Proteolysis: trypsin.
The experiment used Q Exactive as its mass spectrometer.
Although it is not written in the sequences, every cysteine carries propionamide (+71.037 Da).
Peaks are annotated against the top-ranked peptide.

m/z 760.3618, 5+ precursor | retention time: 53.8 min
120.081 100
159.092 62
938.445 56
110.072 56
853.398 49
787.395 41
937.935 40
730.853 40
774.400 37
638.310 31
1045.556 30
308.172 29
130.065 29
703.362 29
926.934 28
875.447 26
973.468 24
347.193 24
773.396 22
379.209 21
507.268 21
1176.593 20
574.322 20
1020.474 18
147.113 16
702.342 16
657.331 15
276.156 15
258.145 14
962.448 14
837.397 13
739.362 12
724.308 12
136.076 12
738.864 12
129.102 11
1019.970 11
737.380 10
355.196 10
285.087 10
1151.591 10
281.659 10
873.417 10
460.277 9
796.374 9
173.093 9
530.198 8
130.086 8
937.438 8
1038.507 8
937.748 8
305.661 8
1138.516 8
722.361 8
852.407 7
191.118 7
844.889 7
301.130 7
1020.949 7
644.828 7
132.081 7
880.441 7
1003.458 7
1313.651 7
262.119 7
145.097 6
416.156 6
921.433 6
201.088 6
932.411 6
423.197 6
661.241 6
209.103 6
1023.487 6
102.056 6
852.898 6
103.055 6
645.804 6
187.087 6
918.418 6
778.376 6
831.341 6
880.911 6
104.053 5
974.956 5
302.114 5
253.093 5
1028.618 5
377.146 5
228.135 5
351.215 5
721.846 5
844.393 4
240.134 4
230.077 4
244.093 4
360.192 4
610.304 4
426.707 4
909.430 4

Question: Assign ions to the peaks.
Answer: imm(F) at 120.081 | imm(W) at 159.092 | imm(H) at 110.072 | y15++ at 853.398 | b15++ at 787.395 | b14++ at 730.853 | y7+ at 774.400 | b6+ at 638.310 | y10+ at 1045.556 | b3+ at 308.172 | y6+ at 703.362 | y16++ at 926.934 | y8+ at 875.447 | b18++ at 973.468 | y3+ at 347.193 | b4+ at 379.209 | b5+ at 507.268 | y11+ at 1176.593 | y5+ at 574.322 | y18++ isotope at 1020.474 | y1+ at 147.113 | b13++ at 702.342 | y12++ at 657.331 | y2+ at 276.156 | y2-H2O+ at 258.145 | y17++ at 962.448 | y13++ isotope at 739.362 | imm(Y) at 136.076 | y13++ at 738.864 | y1-H2O+ at 129.102 | y18++ at 1019.970 | b7+ at 737.380 | b11+ at 1151.591 | y4+ at 460.277 | y14++ at 796.374 | TA internal at 173.093 | NDYH internal at 530.198 | y1-NH3+ at 130.086 | b10+ at 1038.507 | b8+ at 852.407 | y15-NH3++ at 844.889 | YH internal at 301.130 | b12++ at 644.828 | b16++ at 880.441 | y12+ at 1313.651 | FN internal at 262.119 | TA-CO internal at 145.097 | DYH internal at 416.156 | b9-H2O+ at 921.433 | AE internal at 201.088 | IHDG internal at 423.197 | HA internal at 209.103 | imm(E) at 102.056 | b24+++ at 918.418 | imm(M) at 104.053 | WD internal at 302.114 | HD internal at 253.093 | FND internal at 377.146 | NL internal at 228.135 | a4+ at 351.215 | b14-H2O++ at 721.846 | y15-H2O++ at 844.393 | ND internal at 230.077 | EN internal at 244.093 | b7-H2O++ at 360.192 | b8++ at 426.707

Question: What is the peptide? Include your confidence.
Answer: LGHAQMVDSVIHDGLWDAFNDYHMGITAENLAEK
Certainty: firm, 99%

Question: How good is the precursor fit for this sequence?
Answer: Since the calculated m/z is 760.3596, the error works out to +3.0 ppm.

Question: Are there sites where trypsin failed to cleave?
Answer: The peptide contains none.

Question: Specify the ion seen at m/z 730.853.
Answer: The signal at m/z 730.853 is annotated b14++: the first 14 residues (LGHAQMVDSVIHDG), charge 2+.

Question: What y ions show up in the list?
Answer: y1, y2, y3, y4, y5, y6, y7, y8, y10, y11, y12, y13, y14, y15, y16, y17 and y18.